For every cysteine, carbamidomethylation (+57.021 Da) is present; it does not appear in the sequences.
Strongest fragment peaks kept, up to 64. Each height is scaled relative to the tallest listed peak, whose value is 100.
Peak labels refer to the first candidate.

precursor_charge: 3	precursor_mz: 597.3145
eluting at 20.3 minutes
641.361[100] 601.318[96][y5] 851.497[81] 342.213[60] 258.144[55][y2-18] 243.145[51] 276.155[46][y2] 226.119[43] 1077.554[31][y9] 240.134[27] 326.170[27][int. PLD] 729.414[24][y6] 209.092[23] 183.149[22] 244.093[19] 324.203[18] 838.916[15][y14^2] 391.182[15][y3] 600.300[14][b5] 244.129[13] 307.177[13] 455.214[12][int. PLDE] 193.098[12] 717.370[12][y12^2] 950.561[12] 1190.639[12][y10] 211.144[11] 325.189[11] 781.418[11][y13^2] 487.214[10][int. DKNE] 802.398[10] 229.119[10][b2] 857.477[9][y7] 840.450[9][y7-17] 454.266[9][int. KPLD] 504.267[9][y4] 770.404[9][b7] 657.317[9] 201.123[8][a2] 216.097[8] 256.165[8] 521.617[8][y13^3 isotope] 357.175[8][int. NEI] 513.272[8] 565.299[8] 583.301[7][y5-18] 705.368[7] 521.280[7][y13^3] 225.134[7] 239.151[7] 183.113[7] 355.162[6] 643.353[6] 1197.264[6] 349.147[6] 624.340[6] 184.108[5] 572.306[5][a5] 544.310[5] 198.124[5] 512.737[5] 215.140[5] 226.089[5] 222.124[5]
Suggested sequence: IDKNEIGYQKPLDEK
Probability correct: 99%
Monoisotopic mass: 1788.9258 Da; Explained intensity: 42%; Bond coverage: 12 of 14; Neutral mass: 1788.922 Da

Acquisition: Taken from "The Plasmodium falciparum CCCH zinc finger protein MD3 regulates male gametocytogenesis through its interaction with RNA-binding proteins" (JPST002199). Conditions of this sample: organism: Plasmodium falciparum. Proteolytic enzyme: trypsin. The experiment used HCD for fragmentation.